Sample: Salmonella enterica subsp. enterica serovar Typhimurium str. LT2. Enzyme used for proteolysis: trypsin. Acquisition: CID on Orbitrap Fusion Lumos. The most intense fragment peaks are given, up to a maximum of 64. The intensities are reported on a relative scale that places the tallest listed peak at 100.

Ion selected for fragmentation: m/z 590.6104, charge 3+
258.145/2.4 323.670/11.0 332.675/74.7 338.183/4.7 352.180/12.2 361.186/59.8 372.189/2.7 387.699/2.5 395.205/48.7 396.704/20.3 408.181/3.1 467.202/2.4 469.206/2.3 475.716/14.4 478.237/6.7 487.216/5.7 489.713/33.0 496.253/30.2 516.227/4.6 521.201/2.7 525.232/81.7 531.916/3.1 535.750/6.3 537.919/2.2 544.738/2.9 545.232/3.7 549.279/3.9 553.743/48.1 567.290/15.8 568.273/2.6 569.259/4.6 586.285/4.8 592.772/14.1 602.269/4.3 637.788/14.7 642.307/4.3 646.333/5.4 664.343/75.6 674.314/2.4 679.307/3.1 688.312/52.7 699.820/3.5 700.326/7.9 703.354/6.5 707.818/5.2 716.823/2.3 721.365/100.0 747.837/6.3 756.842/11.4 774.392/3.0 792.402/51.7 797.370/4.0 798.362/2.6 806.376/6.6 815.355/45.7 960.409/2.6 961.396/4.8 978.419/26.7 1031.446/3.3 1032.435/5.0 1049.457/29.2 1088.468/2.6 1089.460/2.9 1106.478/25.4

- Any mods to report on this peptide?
  No modifications to list.

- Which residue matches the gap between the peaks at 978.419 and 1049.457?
  The two peaks differ by 71.038; this matches alanine (A), residue mass 71.037.

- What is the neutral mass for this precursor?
  The expression (m/z − 1.00728) × 3 evaluates to 1768.809 Da.

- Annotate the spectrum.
  338.183 is y2, 395.205 is y3, 496.253 is y4, 567.290 is y5, 664.343 is y6, 332.675 is y6++, 721.365 is y7, 361.186 is y7++, 792.402 is y8, 396.704 is y8++, 478.237 is y9++, 535.750 is y10++, 592.772 is y11++, 642.307 is y12++, 699.820 is y13++, 756.842 is y14++, 806.376 is y15++, 537.919 is y15+++, 258.145 is b3, 372.189 is b4, 487.216 is b5, 586.285 is b6, 700.326 is b7, 815.355 is b8, 978.419 is b9, 1049.457 is b10, 1106.478 is b11, 549.279 is y5-H2O, 646.333 is y6-H2O, 323.670 is y6-H2O++, 703.354 is y7-H2O, 352.180 is y7-H2O++, 774.392 is y8-H2O, 387.699 is y8-H2O++, 747.837 is y14-H2O++, 797.370 is y15-H2O++, 469.206 is b5-H2O, 568.273 is b6-H2O, 569.259 is b6-NH3, 960.409 is b9-H2O, 961.396 is b9-NH3, 1031.446 is b10-H2O, 1032.435 is b10-NH3, 1088.468 is b11-H2O, 1089.460 is b11-NH3

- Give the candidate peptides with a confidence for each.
  SAVNDVNDYAGPATGYR
Confidence: 99%